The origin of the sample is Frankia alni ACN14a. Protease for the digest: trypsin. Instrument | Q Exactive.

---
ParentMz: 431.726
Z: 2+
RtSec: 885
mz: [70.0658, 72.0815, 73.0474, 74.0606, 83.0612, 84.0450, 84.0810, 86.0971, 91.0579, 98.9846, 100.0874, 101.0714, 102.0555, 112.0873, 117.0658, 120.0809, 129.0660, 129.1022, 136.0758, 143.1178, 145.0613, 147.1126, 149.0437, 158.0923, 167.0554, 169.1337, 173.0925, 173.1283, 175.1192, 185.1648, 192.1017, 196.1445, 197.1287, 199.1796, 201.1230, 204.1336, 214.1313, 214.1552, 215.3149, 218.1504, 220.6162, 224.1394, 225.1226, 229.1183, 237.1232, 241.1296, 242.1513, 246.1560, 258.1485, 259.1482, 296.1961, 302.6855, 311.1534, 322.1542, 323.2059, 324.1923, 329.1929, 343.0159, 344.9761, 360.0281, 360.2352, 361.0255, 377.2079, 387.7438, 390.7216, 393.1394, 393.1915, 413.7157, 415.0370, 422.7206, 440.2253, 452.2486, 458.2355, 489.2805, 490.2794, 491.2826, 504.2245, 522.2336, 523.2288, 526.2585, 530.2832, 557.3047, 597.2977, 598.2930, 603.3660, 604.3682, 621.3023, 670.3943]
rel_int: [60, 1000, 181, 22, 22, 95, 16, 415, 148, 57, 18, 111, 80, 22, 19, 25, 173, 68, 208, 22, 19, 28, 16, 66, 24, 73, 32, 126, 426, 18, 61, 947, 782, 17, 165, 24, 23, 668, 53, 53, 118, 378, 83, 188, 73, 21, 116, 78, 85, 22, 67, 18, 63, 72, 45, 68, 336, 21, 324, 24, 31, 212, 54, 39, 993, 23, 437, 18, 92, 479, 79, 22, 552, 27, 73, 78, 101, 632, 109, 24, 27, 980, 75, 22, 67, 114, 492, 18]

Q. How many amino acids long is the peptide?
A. 7 residues long.

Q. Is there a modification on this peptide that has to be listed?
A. Modified: yes (oxidation on M6).

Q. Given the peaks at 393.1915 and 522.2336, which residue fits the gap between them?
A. The gap equals 129.0421 and corresponds to glutamate (E), which has a residue mass of 129.0426.

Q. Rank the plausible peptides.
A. QIVEAM[Oxidation]R
Estimated confidence: very high, 99%

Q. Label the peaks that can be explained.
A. imm(V) (72.0815), y5-CH4SO (557.3047), a2 (214.1552), y4 (522.2336), y4-CH4SO (458.2355), y5 (621.3023), parent-H2O 2+ (422.7206), y3 (393.1915), y1 (175.1192), imm(L/I) (86.0971), b2-H2O (224.1394), y3-CH4SO (329.1929), b2 (242.1513), a1 (101.0714), y4-H2O (504.2245), imm(E-H2O) (84.0450), b2-NH3 (225.1226), imm(E) (102.0555), y2 (322.1542), b3-NH3 (324.1923), y1-NH3 (158.0923), y5 2+ (311.1534), b3-H2O (323.2059), b4-H2O (452.2486), imm(R-NH3) (112.0873)

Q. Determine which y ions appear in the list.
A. y1, y2, y3, y4 and y5.

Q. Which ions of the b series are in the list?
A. b2.

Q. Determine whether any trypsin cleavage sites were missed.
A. Missed sites: 0.

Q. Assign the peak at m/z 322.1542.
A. That's y2 at m/z 322.1542, in other words the last 2 residues (MR), charge 1+.